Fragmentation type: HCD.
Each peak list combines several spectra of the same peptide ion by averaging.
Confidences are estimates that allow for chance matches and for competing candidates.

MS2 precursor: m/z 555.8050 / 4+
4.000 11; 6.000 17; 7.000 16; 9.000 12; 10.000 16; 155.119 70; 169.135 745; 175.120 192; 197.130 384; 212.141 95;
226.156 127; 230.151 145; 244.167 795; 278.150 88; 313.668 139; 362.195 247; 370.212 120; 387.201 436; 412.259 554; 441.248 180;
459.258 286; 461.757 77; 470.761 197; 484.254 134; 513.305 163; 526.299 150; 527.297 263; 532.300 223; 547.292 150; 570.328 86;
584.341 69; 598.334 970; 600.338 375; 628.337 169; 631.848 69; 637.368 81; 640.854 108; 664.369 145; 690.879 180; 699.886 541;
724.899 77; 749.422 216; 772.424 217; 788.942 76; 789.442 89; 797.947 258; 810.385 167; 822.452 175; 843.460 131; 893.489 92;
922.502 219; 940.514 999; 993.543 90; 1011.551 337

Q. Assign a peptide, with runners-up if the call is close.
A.
1. RTEPAAPVASTKAPAATSTPAPK (99%)

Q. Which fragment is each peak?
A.
ion	m/z
int. PV-28	169.135
int. PV	197.130
int. TK-18	212.141
y2-18	226.156
int. TK	230.151
y2	244.167
b5^2+	278.150
b6^2+	313.668
b7^2+	362.195
b3	387.201
y4	412.259
y20^4+	459.258
y10-18^2+	461.757
y10^2+	470.761
b4	484.254
y5	513.305
y17^3+	532.300
y12^2+	570.328
int. PVASTK	584.341
y6	600.338
b13-18^2+	631.848
b13^2+	640.854
y14^2+	664.369
y15-18^2+	690.879
y15^2+	699.886
b15^2+	724.899
y16^2+	749.422
y8	772.424
y17-18^2+	788.942
y17-17^2+	789.442
y17^2+	797.947
b8	822.452
y9	843.460
b9	893.489
y10-18	922.502
y10	940.514
y11-18	993.543
y11	1011.551